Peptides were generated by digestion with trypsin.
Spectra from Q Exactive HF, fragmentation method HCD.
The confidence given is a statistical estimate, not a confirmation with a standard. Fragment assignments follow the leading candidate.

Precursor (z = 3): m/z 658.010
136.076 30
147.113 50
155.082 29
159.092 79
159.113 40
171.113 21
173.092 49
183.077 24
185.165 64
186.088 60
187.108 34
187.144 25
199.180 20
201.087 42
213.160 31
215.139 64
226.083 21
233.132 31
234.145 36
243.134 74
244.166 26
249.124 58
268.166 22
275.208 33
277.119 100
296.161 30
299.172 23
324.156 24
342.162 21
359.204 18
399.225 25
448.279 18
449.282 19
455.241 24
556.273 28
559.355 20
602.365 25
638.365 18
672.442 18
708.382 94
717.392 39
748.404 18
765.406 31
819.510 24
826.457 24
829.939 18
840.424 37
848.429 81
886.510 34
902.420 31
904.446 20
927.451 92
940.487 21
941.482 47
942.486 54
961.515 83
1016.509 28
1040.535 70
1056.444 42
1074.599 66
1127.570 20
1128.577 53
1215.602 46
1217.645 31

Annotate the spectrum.
147.113 y1 | 275.208 y2 | 602.365 y5 | 717.392 y6 | 359.204 y6²⁺ | 848.429 y7 | 961.515 y8 | 1074.599 y9 | 1217.645 y10 | 708.382 y12²⁺ | 765.406 y13²⁺ | 201.087 b2 | 183.077 b2-H2O | 296.161 b3-H2O | 904.446 b16-H2O²⁺ | 173.092 a2

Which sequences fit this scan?
EALENPTE[+14.0157]LLMDNNVKK - 90%

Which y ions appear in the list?
y1, y2, y5, y6, y7, y8, y9, y10, y12 and y13.

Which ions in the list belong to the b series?
b2.

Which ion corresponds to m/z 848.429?
The ion y7 accounts for m/z 848.429: the last 7 residues (MDNNVKK), charge 1+.

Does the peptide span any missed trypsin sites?
Yes, 1: after K16.